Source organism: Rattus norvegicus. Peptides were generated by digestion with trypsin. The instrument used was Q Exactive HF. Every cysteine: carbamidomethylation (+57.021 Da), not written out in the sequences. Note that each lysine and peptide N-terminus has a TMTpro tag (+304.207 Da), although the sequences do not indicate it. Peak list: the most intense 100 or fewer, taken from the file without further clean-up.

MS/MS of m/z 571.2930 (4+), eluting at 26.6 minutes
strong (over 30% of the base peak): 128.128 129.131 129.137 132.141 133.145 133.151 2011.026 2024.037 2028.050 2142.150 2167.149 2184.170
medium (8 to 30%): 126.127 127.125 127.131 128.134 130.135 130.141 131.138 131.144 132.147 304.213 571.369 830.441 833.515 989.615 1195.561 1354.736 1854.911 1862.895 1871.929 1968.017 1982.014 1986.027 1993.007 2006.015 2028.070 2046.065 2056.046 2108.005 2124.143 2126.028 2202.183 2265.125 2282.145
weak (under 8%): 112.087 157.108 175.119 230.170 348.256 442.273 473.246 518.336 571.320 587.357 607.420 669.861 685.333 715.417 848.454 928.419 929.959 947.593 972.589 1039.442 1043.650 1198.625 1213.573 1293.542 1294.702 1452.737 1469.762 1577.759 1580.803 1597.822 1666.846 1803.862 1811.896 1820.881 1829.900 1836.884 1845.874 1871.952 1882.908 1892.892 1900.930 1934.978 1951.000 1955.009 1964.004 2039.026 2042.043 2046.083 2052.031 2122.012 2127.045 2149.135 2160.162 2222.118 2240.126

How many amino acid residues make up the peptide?
13 amino acid residues.

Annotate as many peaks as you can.
112.087	Imm-R-NH3
126.127	reporter ion
127.125	reporter ion
127.131	reporter ion
128.128	reporter ion
128.134	reporter ion
129.131	reporter ion
129.137	reporter ion
130.135	reporter ion
130.141	reporter ion
131.138	reporter ion
131.144	reporter ion
132.141	reporter ion
132.147	reporter ion
133.145	reporter ion
133.151	reporter ion
157.108	y1-H2O
175.119	y1
304.213	y2^2+
518.336	b2
587.357	b3-H3PO4
607.420	y2
685.333	b3
715.417	b4-H3PO4
830.441	b5-H3PO4
833.515	y4
928.419	b5
972.589	y5-NH3
989.615	y5
1195.561	b8-H3PO4
1293.542	b8
1354.736	y8
1452.737	y9-NH3
1469.762	y9
1577.759	b11-H3PO4
1580.803	y10-NH3
1597.822	y10
1666.846	y11-H3PO4
2282.145	precursor

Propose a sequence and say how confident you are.
GRS(ph)QDYSDRPEKR
ID confidence: firm, 99%

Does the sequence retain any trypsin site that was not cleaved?
Cleavage did not occur after R2 and K12; the total is 2.

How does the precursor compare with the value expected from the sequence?
Error in ppm: -1.4 (calculated m/z 571.2938).